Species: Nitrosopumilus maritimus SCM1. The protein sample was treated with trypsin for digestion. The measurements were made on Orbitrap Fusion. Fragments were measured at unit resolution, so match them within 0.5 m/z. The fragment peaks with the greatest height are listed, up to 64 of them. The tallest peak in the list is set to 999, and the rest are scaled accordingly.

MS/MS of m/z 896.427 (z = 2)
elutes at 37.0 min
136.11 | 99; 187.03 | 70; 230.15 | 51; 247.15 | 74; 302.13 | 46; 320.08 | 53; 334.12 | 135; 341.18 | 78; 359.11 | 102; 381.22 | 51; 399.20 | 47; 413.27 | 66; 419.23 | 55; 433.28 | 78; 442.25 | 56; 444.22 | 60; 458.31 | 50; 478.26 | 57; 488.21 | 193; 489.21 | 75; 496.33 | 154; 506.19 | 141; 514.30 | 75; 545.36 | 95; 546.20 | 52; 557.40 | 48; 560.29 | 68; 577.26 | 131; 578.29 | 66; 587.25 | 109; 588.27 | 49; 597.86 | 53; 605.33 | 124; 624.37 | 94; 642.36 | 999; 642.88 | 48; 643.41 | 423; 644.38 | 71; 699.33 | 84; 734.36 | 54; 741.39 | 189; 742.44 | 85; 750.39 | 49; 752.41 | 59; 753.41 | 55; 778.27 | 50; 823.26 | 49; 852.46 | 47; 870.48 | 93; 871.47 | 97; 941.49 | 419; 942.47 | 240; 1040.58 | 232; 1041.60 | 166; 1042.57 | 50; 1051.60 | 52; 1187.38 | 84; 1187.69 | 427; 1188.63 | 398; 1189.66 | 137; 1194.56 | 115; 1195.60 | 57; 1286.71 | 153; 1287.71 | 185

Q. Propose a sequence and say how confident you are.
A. GDGEFVFVAEVPGPEDK
ID confidence: high
Next best: none

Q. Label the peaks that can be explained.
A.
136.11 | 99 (?); 187.03 | 70 (?); 230.15 | 51 (b3); 247.15 | 74 (?); 302.13 | 46 (?); 320.08 | 53 (?); 334.12 | 135 (?); 341.18 | 78 (b4-H2O); 359.11 | 102 (b4); 381.22 | 51 (?); 399.20 | 47 (?); 413.27 | 66 (?); 419.23 | 55 (?); 433.28 | 78 (?); 442.25 | 56 (?); 444.22 | 60 (?); 458.31 | 50 (?); 478.26 | 57 (a5); 488.21 | 193 (b5-H2O or y4); 489.21 | 75 (?); 496.33 | 154 (?); 506.19 | 141 (b5); 514.30 | 75 (?); 545.36 | 95 (y5); 546.20 | 52 (?); 557.40 | 48 (?); 560.29 | 68 (?); 577.26 | 131 (a6); 578.29 | 66 (?); 587.25 | 109 (b6-H2O); 588.27 | 49 (?); 597.86 | 53 (?); 605.33 | 124 (b6); 624.37 | 94 (y6-H2O); 642.36 | 999 (y6); 642.88 | 48 (?); 643.41 | 423 (?); 644.38 | 71 (?); 699.33 | 84 (?); 734.36 | 54 (b7-H2O); 741.39 | 189 (y7); 742.44 | 85 (y7 M+1); 750.39 | 49 (?); 752.41 | 59 (b7); 753.41 | 55 (?); 778.27 | 50 (?); 823.26 | 49 (?); 852.46 | 47 (y8-H2O); 870.48 | 93 (y8); 871.47 | 97 (?); 941.49 | 419 (y9); 942.47 | 240 (y9 M+1); 1040.58 | 232 (y10); 1041.60 | 166 (y10 M+1); 1042.57 | 50 (?); 1051.60 | 52 (b10); 1187.38 | 84 (?); 1187.69 | 427 (y11); 1188.63 | 398 (y11 M+1); 1189.66 | 137 (?); 1194.56 | 115 (?); 1195.60 | 57 (?); 1286.71 | 153 (y12); 1287.71 | 185 (?)

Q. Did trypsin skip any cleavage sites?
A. No missed sites.

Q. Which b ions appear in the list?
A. b3, b4, b5, b6, b7 and b10.